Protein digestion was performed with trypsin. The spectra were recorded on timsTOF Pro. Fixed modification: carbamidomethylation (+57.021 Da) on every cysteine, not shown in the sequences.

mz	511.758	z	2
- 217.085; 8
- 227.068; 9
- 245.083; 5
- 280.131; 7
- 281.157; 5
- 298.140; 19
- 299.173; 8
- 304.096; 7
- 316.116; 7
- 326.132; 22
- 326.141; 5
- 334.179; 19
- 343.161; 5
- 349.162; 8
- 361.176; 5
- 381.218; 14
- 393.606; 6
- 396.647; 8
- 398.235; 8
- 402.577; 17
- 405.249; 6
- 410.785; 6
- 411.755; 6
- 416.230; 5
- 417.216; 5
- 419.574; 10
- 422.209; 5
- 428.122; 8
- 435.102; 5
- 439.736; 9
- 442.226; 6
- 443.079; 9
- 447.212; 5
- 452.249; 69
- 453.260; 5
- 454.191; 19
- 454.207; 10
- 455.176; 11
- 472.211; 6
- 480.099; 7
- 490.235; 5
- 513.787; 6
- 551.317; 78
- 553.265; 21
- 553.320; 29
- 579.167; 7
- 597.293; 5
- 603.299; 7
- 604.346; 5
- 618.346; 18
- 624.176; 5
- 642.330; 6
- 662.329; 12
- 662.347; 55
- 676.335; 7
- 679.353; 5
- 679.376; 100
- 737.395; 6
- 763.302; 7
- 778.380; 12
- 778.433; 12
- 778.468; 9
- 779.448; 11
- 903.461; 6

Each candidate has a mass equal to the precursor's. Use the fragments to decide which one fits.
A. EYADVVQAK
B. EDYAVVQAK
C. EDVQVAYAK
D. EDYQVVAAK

Option C. The number of matched b and y ions is 0 for A, 1 for B, 6 for C and 1 for D.

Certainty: very strong
Ion assignments: y6 (679.376), y5 (551.317), y4 (452.249), y6-17 (662.347), b3-18 (326.132), b5-18 (553.265), b4-18 (454.191), y3 (381.218), y7 (778.433), b4-17 (455.176), b2-18 (227.068), int. QVA (299.173), a2 (217.085), b4 (472.211), int. DVQV (442.226), int. DVQ (343.161)